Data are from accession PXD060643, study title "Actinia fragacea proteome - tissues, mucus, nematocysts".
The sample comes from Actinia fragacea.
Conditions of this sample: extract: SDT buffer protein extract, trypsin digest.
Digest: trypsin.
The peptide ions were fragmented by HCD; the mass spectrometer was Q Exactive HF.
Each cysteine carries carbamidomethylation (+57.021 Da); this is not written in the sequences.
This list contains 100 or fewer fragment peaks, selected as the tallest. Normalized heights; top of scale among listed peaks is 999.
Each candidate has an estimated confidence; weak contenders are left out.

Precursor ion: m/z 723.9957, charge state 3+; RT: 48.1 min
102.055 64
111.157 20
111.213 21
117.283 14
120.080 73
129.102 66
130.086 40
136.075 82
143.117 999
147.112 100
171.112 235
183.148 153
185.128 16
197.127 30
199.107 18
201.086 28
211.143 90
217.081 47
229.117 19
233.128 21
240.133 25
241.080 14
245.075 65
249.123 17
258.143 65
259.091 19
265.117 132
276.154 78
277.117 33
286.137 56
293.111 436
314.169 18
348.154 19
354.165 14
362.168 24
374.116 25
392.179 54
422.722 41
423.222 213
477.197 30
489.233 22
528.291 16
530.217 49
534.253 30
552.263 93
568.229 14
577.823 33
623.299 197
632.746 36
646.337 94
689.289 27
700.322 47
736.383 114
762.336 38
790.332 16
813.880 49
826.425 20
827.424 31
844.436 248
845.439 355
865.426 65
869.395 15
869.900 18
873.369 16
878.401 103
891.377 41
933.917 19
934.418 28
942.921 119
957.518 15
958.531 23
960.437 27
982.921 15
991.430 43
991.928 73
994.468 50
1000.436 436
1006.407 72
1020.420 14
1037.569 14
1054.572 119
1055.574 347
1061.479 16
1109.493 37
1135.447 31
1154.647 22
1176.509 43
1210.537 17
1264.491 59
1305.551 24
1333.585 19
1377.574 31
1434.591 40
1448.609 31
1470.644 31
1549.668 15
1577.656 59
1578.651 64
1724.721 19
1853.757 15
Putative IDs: unknown